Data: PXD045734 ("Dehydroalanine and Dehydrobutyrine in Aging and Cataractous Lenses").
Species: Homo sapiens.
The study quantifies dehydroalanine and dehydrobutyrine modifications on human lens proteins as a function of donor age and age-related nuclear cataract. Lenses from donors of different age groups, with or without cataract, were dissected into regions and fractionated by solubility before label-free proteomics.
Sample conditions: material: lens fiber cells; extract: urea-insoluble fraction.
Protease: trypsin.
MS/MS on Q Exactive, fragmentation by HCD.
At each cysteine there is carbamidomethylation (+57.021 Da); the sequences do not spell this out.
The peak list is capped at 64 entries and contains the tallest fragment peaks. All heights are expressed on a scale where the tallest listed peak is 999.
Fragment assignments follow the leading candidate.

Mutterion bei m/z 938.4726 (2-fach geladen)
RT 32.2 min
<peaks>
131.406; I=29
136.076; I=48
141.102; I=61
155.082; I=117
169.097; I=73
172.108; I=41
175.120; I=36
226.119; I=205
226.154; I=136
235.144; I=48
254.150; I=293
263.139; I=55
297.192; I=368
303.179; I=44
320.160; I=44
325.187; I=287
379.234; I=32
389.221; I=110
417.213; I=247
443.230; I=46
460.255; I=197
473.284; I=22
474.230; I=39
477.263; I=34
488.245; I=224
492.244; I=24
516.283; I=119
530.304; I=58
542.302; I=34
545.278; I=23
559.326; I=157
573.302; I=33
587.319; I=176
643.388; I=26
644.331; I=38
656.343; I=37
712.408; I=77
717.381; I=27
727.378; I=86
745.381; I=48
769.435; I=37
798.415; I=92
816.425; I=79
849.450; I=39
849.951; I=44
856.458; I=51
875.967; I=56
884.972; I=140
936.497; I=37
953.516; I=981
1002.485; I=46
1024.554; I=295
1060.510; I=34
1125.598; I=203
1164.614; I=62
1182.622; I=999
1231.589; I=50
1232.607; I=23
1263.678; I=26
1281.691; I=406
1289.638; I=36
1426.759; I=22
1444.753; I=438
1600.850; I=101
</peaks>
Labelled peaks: 175.12 is y1 +R, 303.18 is y3 +GA, 473.28 is y5 +GL, 530.30 is y6 +G, 643.39 is y7 +I, 1060.51 is y11, 1232.61 is y13 +TA, 1289.64 is y14 +G, 169.10 is b2 +AP, 226.12 is b3 +G, 325.19 is b4 +V, 488.25 is b5 +Y, 587.32 is b6 +V, 745.38 is b8 +GT, 816.43 is b9 +A, 727.38 is b8-H2O, 798.42 is b9-H2O, 141.10 is a2, 297.19 is a4, 460.26 is a5, 559.33 is a6, 254.15 is int PGV, 320.16 is int GVY, 417.21 is int PGVY, 516.28 is int PGVYV, 573.30 is int PGVYVG, 136.08 is Imm-Y
Putative peptide: APGVYVGTAP[Oxidation]SGCIGGLGAR (prob. 0.70)
Precursor neutral mass: 1874.931 Da